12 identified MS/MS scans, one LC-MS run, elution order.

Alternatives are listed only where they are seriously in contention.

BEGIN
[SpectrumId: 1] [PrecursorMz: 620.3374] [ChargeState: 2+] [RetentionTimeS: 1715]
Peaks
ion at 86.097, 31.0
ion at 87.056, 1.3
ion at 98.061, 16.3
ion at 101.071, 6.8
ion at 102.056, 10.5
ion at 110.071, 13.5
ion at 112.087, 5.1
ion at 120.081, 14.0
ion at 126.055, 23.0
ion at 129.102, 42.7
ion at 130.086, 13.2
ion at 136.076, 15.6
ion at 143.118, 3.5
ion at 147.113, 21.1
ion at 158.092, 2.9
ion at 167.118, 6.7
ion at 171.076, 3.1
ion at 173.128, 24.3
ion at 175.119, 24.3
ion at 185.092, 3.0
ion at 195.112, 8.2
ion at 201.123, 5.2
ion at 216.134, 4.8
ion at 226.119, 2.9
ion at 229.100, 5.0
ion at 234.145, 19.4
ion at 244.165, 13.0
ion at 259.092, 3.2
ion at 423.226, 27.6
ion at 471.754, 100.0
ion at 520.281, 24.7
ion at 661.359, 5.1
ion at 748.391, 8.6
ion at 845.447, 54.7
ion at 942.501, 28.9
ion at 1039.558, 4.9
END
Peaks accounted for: y1 +R 175.119, y6 661.359, y7 +S 748.391, y8 +P 845.447, y8(2+) 423.226, y9 +P 942.501, y9(2+) 471.754, y10 +P 1039.558, y10(2+) 520.281, b2 +SL 201.123, y1-NH3 158.092, a2 173.128, PP-CO internal 167.118, PS internal 185.092, PP internal 195.112, imm(L/I) 86.097, imm(Q) 101.071, imm(R-NH3) 112.087
Candidate peptides:
#1 SLPPPSSQTAVR - 0.99
Explained intensity: 62%

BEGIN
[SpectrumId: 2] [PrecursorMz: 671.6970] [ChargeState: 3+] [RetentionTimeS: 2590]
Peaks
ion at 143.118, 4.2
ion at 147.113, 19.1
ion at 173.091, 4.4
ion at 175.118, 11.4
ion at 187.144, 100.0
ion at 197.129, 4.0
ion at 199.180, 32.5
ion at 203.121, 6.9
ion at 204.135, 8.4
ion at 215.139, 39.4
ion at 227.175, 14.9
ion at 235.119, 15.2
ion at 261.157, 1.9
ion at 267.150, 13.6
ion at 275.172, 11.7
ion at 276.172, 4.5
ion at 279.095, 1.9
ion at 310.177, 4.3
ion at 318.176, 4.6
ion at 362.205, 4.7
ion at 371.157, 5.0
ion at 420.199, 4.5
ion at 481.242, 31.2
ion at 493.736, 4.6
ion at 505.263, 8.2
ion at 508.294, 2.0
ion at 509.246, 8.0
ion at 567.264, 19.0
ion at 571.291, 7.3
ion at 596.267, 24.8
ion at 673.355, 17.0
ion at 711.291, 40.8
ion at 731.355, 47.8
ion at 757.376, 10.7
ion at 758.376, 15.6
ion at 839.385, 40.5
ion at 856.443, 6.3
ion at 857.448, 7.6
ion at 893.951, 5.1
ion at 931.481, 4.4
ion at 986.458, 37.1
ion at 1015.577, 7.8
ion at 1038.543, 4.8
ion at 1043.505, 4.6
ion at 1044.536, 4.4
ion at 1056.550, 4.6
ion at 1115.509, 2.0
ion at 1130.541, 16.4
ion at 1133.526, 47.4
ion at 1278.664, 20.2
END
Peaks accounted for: y1 +K 147.113, y2 +G 204.135, y3 +A 275.172, y5 +TE 505.263, y7 +PE 731.355, y9 +SI 931.481, y12 +PHL 1278.664, y17(2+) 893.951, b2 +IL 227.175, a2 199.180
Candidate peptides:
#1 ILTAAQHPHLSIPETEAGK - 0.90
Explained intensity: 22%

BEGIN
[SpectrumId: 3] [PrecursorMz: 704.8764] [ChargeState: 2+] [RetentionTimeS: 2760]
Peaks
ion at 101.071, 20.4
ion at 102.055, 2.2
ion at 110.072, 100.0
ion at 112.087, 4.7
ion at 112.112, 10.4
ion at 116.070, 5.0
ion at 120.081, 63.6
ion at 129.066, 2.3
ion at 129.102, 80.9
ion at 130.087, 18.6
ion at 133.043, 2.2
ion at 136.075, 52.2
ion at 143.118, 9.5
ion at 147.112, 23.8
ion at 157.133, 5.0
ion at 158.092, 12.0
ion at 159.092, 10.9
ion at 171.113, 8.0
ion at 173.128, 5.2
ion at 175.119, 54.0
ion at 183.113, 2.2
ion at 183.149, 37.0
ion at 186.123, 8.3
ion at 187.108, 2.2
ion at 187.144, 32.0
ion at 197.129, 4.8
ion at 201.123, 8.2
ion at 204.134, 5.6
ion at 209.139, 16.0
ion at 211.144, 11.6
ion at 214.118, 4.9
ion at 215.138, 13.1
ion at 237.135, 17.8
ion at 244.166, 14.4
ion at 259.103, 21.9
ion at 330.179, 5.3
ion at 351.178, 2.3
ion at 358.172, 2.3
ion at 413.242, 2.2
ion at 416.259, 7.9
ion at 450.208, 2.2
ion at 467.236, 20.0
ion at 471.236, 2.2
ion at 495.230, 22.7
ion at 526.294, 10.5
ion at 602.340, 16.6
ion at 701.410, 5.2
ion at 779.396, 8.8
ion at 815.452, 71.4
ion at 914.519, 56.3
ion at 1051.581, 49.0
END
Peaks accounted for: y1 +R 175.119, y4 +AVA 416.259, y5 +W 602.340, y6 +V 701.410, y7 +N 815.452, y8 +V 914.519, y9 +H 1051.581, y9(2+) 526.294, b3 +GSN 259.103, b4 +V 358.172, b5 +H 495.230, y1-NH3 158.092, a4 330.179, a5 467.236, AV-CO internal 143.118, AV internal 171.113, NV-CO internal 186.123, VH-CO internal 209.139, NV internal 214.118, VH internal 237.135, NVH internal 351.178, NVWA internal 471.236, imm(H) 110.072, imm(R-NH3) 112.087, imm(W) 159.092
Candidate peptides:
#1 GSNVHVNVWAVAR - 0.99
Explained intensity: 55%
Organism: Arabidopsis thaliana

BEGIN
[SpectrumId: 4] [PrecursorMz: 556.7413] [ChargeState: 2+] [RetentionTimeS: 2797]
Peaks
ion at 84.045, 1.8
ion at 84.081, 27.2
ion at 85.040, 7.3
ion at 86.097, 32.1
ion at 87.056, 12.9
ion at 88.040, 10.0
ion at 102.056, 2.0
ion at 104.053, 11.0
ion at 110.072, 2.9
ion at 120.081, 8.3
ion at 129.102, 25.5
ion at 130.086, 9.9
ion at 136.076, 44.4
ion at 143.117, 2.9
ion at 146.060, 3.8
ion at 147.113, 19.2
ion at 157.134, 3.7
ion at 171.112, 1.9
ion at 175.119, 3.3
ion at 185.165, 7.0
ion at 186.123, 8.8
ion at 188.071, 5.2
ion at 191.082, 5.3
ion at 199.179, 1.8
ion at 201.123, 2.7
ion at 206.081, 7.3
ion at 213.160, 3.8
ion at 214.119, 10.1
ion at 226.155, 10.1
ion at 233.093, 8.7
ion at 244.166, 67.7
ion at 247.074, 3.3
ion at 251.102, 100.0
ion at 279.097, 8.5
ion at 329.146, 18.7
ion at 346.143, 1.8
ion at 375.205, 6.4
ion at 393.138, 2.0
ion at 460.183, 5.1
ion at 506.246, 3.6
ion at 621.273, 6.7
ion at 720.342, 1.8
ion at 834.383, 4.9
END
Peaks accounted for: y1 +K 147.113, y2 +P 244.166, y3 +M 375.205, y4 +M 506.246, y5 +D 621.273, y6 +V 720.342, y7 +N 834.383, b2 +DY 279.097, b3 +N 393.138, y1-H2O 129.102, y1-NH3 130.086, y2-H2O 226.155, a1 88.040, a2 251.102, NV-CO internal 186.123, NV internal 214.119, DM internal 247.074, NVD internal 329.146, VDM internal 346.143, NVDM internal 460.183, imm(K-NH3) 84.081, imm(N) 87.056, imm(M) 104.053, imm(Y) 136.076
Candidate peptides:
#1 DYNVDMMPK - 0.99
Explained intensity: 79%

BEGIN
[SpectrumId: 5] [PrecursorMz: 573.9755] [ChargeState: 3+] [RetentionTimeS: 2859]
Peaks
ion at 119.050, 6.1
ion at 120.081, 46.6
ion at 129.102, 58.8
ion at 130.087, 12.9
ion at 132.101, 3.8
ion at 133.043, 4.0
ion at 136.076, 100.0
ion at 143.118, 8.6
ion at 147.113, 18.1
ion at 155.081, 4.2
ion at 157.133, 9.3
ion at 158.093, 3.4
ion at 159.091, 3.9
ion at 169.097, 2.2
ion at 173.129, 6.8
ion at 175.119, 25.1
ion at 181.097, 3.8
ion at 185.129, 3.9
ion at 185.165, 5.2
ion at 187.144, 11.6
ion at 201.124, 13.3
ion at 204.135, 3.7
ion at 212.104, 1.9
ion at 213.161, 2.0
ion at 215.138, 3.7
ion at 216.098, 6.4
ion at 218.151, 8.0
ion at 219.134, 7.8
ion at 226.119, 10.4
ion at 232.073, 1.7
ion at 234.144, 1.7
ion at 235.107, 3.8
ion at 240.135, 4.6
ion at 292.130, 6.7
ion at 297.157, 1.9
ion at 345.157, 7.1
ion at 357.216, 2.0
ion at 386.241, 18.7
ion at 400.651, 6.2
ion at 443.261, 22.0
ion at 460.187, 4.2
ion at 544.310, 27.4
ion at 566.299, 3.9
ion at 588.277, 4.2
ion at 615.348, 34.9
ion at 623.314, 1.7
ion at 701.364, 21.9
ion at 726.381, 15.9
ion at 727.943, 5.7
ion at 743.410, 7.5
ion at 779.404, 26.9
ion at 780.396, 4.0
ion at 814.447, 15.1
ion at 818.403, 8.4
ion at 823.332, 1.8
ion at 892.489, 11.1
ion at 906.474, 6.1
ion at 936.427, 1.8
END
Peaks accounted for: y1 +K 147.113, y2 +A 218.151, y4 +PA 386.241, y5 +G 443.261, y6 +T 544.310, y7 +A 615.348, y8 +Q 743.410, y9 +Y 906.474, b3 +LKD 357.216, b6 +IC(+57.02)A 701.364, b7 +L 814.447, y1-H2O 129.102, y1-NH3 130.087, y2-NH3 201.124, y8-NH3 726.381, GP internal 155.081, AL-CO internal 157.133, PA internal 169.097, AL internal 185.129, GPA internal 226.119, PAA internal 240.135, YQ internal 292.130, GPAA internal 297.157, DIC(+57.02)A internal 460.187, imm(C(cam)) 133.043, imm(Y) 136.076
Candidate peptides:
#1 LKDIC(+57.02)ALYQATGPAAK - 0.99
Explained intensity: 64%

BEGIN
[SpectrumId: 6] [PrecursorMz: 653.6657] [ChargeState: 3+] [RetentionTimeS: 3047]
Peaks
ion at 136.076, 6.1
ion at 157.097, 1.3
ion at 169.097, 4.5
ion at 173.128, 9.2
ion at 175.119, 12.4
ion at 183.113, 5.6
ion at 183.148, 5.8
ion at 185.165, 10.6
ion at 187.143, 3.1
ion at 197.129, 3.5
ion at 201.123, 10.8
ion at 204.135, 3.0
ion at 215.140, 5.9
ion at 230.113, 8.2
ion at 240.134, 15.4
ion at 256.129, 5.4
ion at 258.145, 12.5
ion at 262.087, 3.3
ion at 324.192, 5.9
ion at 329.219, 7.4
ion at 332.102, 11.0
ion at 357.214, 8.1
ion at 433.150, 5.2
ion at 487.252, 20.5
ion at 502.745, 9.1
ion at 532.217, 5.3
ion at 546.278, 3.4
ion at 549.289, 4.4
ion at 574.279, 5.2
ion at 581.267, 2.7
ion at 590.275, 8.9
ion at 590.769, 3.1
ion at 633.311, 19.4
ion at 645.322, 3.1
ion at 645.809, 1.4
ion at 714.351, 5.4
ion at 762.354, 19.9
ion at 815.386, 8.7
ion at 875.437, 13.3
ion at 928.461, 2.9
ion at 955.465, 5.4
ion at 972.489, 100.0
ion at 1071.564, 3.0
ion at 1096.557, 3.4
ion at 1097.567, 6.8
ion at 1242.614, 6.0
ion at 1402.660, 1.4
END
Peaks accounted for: y1 +R 175.119, y4 +SFH 546.278, y5 +S 633.311, y6 +E 762.354, y7 +L 875.437, y8 +P 972.489, y9 +V 1071.564, y11 +GN 1242.614, y12 +C(+57.02) 1402.660, b2 +VT 201.123, b3 +G 258.145, b4 +V 357.214, y8-NH3 955.465, b2-H2O 183.113, b3-H2O 240.134, a2 173.128, a4 329.219, GV internal 157.097, VP internal 197.129, TC(+57.02) internal 262.087, C(+57.02)GN internal 332.102, TC(+57.02)GN internal 433.150
Candidate peptides:
#1 VTGVVTC(+57.02)GNVPLESSFHR - 0.99
Explained intensity: 65%

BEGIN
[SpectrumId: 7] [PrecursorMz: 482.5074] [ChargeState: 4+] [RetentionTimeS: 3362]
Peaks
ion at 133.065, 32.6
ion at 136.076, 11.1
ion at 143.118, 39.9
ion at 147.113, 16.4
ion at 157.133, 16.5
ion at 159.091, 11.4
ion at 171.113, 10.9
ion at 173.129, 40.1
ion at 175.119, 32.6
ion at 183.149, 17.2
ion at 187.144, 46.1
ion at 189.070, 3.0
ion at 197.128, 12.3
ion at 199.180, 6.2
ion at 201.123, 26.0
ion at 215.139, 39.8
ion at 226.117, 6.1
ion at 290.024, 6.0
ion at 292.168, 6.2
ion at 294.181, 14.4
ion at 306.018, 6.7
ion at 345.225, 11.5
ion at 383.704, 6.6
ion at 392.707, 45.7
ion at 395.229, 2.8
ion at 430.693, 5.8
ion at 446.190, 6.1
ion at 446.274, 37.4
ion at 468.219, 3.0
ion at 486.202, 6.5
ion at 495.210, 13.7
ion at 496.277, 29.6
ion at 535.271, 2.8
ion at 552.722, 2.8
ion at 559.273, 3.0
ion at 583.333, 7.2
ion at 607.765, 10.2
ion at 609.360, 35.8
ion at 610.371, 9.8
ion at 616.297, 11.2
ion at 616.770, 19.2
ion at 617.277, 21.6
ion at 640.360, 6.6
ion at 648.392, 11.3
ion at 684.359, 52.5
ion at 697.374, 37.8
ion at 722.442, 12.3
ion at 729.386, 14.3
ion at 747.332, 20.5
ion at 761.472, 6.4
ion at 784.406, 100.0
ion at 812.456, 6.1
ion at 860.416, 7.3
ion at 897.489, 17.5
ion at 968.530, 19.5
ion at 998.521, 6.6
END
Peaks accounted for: y1 +R 175.119, y3 +LG 345.225, y4 +T 446.274, y5 +H 583.333, y5(2+) 292.168, y6 +G 640.360, y7 +G 697.374, y8 +S 784.406, y8(2+) 392.707, y9 +L 897.489, y10 +A 968.530, b2 +MG 189.070, b7 747.332, b8 +I 860.416, y8-H2O(2+) 383.704, b5-H2O 486.202, SDKD internal 446.190
Candidate peptides:
#1 MGLSDKDIVALSGGHTLGR - 0.99
Explained intensity: 37%

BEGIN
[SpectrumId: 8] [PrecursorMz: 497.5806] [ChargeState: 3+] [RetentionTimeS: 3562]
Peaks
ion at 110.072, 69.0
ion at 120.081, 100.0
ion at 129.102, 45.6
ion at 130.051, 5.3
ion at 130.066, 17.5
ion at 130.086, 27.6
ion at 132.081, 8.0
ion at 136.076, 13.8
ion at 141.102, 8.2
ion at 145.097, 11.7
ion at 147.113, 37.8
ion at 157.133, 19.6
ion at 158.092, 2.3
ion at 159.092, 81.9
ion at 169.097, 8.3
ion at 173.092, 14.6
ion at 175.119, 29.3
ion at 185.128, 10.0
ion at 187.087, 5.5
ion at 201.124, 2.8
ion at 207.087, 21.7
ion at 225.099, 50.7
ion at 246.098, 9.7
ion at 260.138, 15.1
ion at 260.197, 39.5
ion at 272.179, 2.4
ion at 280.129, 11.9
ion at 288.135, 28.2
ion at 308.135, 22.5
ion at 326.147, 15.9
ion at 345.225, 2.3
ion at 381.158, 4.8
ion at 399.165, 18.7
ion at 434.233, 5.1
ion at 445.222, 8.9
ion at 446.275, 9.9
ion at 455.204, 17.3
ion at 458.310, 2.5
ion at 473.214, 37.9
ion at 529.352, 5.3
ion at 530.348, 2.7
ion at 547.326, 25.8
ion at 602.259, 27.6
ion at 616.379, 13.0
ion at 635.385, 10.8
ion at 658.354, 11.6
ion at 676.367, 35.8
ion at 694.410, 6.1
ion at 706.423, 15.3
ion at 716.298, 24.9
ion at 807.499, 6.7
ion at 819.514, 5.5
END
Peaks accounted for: y1 +K 147.113, y2 +L 260.197, y3 +W 446.275, y4 +T 547.326, y5 +E 676.367, b2 +HS 225.099, b3 +T 326.147, b4 +F 473.214, b5 +E 602.259, b6 +N 716.298, y1-H2O 129.102, y1-NH3 130.086, y5-H2O 658.354, b2-H2O 207.087, b3-H2O 308.135, b4-H2O 455.204, a4 445.222, TW-CO internal 260.138, TW internal 288.135, imm(H) 110.072, imm(F) 120.081, imm(W) 159.092
Candidate peptides:
#1 HSTFENVETWLK - 0.99
Explained intensity: 73%

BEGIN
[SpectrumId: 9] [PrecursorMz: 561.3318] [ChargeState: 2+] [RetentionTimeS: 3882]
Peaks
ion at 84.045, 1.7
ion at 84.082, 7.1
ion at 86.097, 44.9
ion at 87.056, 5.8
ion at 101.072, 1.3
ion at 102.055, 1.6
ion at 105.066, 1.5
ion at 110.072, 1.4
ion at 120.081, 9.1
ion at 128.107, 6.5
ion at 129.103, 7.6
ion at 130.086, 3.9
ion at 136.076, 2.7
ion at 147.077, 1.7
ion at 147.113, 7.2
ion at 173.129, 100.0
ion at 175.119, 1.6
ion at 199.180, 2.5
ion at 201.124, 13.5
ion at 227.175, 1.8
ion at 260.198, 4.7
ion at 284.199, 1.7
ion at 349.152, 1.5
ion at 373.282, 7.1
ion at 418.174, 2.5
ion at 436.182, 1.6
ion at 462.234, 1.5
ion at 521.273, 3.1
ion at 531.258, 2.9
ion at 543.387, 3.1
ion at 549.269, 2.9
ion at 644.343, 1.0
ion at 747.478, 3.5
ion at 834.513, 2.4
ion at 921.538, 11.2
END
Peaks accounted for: y1 +K 147.113, y2 +L 260.198, y3 +L 373.282, y5 +GI 543.387, y7 +GF 747.478, y8 +S 834.513, y9 +S 921.538, b2 +SI 201.124, y1-H2O 129.103, y1-NH3 130.086, a2 173.129, IL-CO internal 199.180, IL internal 227.175, GIL internal 284.199, SGFG internal 349.152, imm(K-NH3) 84.082, imm(L/I) 86.097, imm(F) 120.081
Candidate peptides:
#1 SISSGFGILLK - 0.99
Explained intensity: 85%
Organism: Arabidopsis thaliana

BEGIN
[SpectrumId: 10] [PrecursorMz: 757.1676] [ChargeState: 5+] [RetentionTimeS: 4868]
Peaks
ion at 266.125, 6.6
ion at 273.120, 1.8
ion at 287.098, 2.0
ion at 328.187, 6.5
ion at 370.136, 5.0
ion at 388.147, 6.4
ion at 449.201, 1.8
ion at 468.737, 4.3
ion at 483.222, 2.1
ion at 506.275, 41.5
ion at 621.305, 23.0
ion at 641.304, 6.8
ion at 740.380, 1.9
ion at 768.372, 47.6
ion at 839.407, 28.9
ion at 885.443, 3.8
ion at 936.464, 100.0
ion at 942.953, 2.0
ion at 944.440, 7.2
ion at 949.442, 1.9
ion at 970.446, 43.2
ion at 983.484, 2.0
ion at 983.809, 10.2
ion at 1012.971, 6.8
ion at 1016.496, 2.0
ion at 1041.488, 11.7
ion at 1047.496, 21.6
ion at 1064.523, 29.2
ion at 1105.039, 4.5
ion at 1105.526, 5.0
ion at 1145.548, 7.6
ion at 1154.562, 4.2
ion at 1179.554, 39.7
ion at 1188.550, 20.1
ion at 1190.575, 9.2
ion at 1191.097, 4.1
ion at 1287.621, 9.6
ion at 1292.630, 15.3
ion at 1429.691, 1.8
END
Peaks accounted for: y4 506.275, y5 +D 621.305, y6 +F 768.372, y7 +A 839.407, y8 +P 936.464, y8(2+) 468.737, y9 +Q 1064.523, y10 +D 1179.554, y11 +L 1292.630, y12 +H 1429.691, y16(2+) 944.440, y17(2+) +H 1012.971, y19(2+) +AL 1105.039, y20(2+) +V 1154.562, y26(3+) 983.484, b4 449.201, b9 949.442, y9-NH3 1047.496, y20-H2O(2+) 1145.548, QH internal 266.125, GNT internal 273.120, DGN internal 287.098, DGNT internal 388.147
Candidate peptides:
#1 YGLDGNTIDFIGHAVALHTNDQHLDQPAFDTVMR - 0.90
Explained intensity: 74%
Organism: Arabidopsis thaliana

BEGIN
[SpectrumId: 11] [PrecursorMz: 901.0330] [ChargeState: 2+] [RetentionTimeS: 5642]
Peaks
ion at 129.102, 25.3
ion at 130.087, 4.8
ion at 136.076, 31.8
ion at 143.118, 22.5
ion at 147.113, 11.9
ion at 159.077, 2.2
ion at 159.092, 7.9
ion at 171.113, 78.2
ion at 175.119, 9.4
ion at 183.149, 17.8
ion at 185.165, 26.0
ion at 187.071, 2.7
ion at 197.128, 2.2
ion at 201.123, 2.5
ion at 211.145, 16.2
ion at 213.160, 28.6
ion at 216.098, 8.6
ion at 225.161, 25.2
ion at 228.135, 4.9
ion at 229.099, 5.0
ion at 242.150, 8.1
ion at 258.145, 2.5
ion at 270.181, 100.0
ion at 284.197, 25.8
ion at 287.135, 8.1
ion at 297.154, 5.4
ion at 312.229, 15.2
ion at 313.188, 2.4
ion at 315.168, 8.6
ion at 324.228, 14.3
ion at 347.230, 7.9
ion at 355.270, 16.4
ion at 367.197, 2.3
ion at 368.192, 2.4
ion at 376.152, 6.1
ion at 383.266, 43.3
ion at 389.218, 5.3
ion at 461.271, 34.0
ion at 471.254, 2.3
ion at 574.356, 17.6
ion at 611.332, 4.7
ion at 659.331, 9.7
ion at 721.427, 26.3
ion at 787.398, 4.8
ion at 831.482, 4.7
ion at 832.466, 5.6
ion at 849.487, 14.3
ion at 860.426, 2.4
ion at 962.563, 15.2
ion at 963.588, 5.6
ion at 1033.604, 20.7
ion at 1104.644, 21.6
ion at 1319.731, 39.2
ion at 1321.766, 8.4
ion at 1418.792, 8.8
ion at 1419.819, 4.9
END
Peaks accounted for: y1 +K 147.113, y3 +SL 347.230, y4 +N 461.271, y5 +I 574.356, y6 +F 721.427, y7 +Q 849.487, y8 +L 962.563, y9 +A 1033.604, y10 +A 1104.644, y12 +SQ 1319.731, y13 +V 1418.792, b2 +VA 171.113, b3 +V 270.181, b4 +L 383.266, y1-H2O 129.102, y1-NH3 130.087, y7-H2O 831.482, y7-NH3 832.466, a2 143.118, a4 355.270, VL-CO internal 185.165, SL internal 201.123, VL internal 213.160, SQ internal 216.098, IN internal 228.135, LQ internal 242.150, AVL internal 284.197, SQA internal 287.135, VSQ-H2O internal 297.154, VLV internal 312.229, ALQ internal 313.188, VSQ internal 315.168, LQF internal 389.218
Candidate peptides:
#1 VAVLVSQAALQFINSLK - 0.99
Explained intensity: 78%
Organism: Arabidopsis thaliana

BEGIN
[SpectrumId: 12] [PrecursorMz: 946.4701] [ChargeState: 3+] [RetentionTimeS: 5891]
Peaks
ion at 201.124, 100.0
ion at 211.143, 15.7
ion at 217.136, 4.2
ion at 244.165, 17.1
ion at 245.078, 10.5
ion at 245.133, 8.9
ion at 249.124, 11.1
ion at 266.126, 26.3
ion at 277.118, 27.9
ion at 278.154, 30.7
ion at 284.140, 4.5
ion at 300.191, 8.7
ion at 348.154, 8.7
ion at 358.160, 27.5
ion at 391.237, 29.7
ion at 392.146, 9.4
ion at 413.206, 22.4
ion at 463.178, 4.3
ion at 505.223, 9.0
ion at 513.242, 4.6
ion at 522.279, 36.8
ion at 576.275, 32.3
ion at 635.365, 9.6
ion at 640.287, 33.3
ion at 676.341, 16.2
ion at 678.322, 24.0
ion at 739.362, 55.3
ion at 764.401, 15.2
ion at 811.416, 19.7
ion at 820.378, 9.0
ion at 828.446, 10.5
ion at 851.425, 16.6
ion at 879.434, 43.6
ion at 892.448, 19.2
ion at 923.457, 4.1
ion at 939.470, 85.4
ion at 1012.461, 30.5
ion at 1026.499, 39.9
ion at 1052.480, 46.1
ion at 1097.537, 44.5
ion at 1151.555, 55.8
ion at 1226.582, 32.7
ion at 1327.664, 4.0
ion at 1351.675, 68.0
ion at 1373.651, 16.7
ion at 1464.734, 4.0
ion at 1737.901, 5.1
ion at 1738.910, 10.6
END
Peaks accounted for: y2 +MK 278.154, y3 +L 391.237, y4 +M 522.279, y5 +L 635.365, y6 +E 764.401, y7 +D 879.434, y8 +F 1026.499, y9 +A 1097.537, y10 +E 1226.582, y11 +F 1373.651, b2 +TV 201.124, b3 +V 300.191, b7 811.416, b8 +Q 939.470, b12 1351.675, b12(2+) 676.341, b13 +I 1464.734, y11-H2O(2+) 678.322, y15-H2O(2+) 892.448, LM-CO internal 217.136, DE internal 245.078, LM internal 245.133, FE-CO internal 249.124, HQ internal 266.126, FE internal 277.118, FEA internal 348.154, DEL internal 358.160, FDE internal 392.146, PSID internal 413.206
Candidate peptides:
#1 TVVC(+57.02)TIHQPSIDIFEAFDELMLMK - 0.99
Explained intensity: 69%

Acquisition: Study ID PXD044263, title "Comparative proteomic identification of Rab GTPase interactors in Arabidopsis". The specimen is from Arabidopsis thaliana. The sample: strain: Col-0; material: roots; treatment: naphthyl acetic acid; dose: 5 µM; time: 3 days after treatment (17 days growth); medium: 0.3x Murashige and Skoog, 1% sucrose, liquid; extract: anti-GFP co-immunoprecipitation of crosslinked microsomes. Digestion: trypsin. What were the spectra measured on? Q Exactive.